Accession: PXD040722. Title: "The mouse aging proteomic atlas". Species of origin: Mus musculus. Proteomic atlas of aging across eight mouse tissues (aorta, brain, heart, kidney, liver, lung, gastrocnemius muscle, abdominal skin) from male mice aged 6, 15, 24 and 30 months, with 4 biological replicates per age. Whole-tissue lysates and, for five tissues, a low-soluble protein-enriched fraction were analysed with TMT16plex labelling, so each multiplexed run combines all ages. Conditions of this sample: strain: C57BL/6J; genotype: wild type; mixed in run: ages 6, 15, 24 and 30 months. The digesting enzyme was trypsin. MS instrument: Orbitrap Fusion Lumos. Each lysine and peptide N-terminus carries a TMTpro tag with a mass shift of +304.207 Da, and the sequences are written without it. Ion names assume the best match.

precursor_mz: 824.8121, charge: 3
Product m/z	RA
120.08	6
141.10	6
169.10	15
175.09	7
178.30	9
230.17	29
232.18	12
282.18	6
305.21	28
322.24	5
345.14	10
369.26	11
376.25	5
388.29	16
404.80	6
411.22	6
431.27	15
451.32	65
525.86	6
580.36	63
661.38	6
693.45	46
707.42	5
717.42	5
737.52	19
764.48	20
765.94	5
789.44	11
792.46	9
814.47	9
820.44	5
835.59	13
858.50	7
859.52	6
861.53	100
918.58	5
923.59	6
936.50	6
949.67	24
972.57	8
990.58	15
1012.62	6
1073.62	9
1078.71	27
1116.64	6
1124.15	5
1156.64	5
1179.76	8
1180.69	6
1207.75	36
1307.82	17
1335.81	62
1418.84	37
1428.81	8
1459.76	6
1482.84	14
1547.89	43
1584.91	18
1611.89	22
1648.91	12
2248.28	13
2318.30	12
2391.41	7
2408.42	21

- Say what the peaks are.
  [(451.32, "y1+ +K"), (580.36, "y2+ +E"), (693.45, "y3+ +L"), (764.48, "y4+ +A"), (861.53, "y5+ +P"), (431.27, "y5++"), (990.58, "y6+ +E"), (737.52, "b1+ +K"), (369.26, "b1++"), (949.67, "b3+ +VI"), (1078.71, "b4+ +E"), (1207.75, "b5+ +E"), (1335.81, "b6+ +Q"), (1482.84, "b7+ +M(ox)"), (1611.89, "b8+ +E"), (972.57, "y6-H2O+"), (1073.62, "y7-CH4SO+"), (1459.76, "y10-CH4SO+"), (1418.84, "b7-CH4SO+"), (1547.89, "b8-CH4SO+"), (1179.76, "a5+"), (1307.82, "a6+"), (141.10, "int(PA-CO)"), (169.10, "int(PA)"), (282.18, "int(PAL)"), (411.22, "int(EPAL)"), (305.21, "whole tag")]

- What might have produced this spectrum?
    KVIEEQM(ox)EPALEK, 0.99